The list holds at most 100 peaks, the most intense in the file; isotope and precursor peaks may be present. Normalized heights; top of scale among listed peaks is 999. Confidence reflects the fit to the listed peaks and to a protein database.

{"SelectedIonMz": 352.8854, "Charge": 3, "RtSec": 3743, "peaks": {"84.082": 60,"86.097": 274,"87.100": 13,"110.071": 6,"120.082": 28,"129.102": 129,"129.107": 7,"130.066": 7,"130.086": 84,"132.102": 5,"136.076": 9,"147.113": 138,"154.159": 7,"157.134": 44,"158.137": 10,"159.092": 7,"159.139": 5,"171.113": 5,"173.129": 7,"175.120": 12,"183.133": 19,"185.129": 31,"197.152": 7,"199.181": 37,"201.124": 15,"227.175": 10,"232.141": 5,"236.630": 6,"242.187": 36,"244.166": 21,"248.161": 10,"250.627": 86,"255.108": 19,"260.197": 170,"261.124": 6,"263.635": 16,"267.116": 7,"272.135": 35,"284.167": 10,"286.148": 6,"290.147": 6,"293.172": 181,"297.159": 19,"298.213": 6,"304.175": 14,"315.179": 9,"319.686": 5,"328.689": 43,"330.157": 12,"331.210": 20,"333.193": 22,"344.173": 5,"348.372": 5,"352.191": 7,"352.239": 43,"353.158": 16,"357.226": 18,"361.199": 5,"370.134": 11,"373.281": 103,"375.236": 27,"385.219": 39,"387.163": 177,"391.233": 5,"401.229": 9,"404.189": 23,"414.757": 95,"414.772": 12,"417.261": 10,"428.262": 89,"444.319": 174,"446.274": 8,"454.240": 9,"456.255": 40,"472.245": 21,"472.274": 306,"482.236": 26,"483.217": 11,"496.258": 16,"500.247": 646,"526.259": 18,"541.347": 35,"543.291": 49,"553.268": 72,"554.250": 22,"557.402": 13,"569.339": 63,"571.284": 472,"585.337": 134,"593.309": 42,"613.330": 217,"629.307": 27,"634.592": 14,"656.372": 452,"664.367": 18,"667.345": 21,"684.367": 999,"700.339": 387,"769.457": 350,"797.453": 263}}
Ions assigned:
  147.113 y1
  260.197 y2
  373.281 y3
  444.319 y4
  557.402 y5
  414.772 y7(2+)
  385.219 b3
  500.247 b4
  250.627 b4(2+)
  613.330 b5
  684.367 b6
  797.453 b7
  129.102 y1-H2O
  130.086 y1-NH3
  242.187 y2-H2O
  482.236 b4-H2O
  483.217 b4-NH3
  667.345 b6-NH3
  201.124 a2
  357.226 a3
  585.337 a5
  656.372 a6
  769.457 a7
  157.134 int. IA-CO
  185.129 int. IA
  199.181 int. LL-CO
  227.175 int. LL
  272.135 int. DR
  298.213 int. IAL
  387.163 int. DRD
  456.255 int. RDIA
  84.082 imm(K-NH3)
  86.097 imm(L/I)
  87.100 imm(L/I)+i
  158.137 int. IA-CO+i
Putative peptide: LDRDIALLK (0.99)
Modifications: none; Molecular formula: C47H85N13O14; Share of listed intensity explained: 66%; Bonds covered: 7 of 8; Order taken from the database: L1-D2

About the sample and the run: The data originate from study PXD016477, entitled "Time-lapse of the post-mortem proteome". Sample: Mus musculus. The sample: strain: CBB6F1; material: mandible (dentary); genotype: wild type; treatment: post-mortem at 21 °C; time: 24 h post-mortem. Digestion was done with trypsin. Data were collected on Q Exactive.